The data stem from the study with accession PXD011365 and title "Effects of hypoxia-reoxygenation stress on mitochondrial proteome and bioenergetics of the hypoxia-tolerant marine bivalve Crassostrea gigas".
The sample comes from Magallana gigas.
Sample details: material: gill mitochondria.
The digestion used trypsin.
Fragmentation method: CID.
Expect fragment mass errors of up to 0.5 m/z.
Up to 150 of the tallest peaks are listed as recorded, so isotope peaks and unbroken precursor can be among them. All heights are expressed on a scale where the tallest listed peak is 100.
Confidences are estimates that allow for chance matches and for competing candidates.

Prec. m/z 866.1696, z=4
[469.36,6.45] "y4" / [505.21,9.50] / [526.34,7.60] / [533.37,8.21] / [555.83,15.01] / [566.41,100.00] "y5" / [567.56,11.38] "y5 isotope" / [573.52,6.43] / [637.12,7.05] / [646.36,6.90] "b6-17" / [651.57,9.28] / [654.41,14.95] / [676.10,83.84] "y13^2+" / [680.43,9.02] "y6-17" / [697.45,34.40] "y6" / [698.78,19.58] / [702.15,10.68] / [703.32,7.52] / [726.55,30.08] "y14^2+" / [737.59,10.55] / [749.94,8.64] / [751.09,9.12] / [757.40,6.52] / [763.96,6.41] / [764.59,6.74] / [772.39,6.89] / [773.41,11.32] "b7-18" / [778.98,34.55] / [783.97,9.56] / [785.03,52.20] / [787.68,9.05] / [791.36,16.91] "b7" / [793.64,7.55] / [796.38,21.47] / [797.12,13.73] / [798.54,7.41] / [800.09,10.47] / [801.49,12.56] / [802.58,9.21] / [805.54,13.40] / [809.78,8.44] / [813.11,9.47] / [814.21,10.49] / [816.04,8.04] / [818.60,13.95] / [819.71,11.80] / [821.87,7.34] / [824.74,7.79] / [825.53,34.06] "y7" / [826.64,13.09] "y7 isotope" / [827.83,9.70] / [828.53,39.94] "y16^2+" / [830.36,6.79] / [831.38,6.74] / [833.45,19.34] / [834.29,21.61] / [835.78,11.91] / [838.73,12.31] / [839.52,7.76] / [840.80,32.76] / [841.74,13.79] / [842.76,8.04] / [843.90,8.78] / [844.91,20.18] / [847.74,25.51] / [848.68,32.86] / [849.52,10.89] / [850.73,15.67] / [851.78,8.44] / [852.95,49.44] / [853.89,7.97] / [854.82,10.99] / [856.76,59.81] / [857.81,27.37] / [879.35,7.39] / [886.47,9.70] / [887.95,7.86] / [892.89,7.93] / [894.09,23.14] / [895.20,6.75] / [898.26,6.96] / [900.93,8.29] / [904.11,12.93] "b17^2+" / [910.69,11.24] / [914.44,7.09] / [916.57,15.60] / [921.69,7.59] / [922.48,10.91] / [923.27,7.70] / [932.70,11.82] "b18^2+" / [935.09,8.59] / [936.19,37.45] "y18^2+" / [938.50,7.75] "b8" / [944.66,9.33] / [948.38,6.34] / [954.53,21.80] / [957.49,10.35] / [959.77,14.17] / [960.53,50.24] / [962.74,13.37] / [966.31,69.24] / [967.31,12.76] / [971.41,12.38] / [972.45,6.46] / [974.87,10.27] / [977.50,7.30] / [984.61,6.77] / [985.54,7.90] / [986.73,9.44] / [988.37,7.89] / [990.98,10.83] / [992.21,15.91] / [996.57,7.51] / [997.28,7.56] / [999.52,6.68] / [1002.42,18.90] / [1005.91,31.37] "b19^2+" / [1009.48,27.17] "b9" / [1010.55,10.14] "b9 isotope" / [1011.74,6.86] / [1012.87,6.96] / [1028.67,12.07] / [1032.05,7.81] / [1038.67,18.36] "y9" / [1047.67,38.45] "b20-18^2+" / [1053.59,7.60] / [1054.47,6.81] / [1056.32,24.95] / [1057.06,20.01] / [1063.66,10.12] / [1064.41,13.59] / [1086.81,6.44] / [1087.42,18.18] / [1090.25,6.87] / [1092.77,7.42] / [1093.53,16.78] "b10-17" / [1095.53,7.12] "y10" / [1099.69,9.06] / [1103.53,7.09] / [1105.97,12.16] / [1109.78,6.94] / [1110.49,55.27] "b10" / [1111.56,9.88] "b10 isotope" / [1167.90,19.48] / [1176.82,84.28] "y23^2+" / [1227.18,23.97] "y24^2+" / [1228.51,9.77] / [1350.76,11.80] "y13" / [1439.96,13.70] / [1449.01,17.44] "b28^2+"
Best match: QQGVYSQFATPQGQASQGFTPGTGNVQMPPPQK, 0.90
Calculated mass: 3460.6470 Da
Precursor mass error: +0.7 ppm
Share of listed intensity explained: 34%
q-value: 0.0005
Order not fixed by the main ion series: Q1-Q7, P11-A15, S16-Q17, P21-T23, N25-V26, P30-K33